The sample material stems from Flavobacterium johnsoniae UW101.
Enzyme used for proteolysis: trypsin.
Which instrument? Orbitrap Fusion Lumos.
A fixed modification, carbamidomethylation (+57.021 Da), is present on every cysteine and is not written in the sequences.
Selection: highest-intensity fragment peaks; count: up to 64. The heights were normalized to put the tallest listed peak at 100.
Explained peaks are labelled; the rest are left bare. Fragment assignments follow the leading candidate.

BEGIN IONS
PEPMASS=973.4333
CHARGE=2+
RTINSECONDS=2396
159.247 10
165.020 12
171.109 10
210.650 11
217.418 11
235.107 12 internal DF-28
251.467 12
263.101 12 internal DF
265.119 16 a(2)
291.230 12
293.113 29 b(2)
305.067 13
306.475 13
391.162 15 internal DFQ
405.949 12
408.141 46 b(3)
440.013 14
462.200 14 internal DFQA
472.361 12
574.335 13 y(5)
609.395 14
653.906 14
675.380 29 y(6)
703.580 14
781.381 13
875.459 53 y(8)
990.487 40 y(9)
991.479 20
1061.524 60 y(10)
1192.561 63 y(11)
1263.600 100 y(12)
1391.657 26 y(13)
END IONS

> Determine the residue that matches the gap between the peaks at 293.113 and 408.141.
A gap of 115.028 fits aspartate (D), residue mass 115.027.

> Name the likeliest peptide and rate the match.
1. YEDFQAMADAETALTNR - 99%

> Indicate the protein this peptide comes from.
Uncharacterized protein (Fjoh_3246, A5FEV3), residues 1501 to 1517.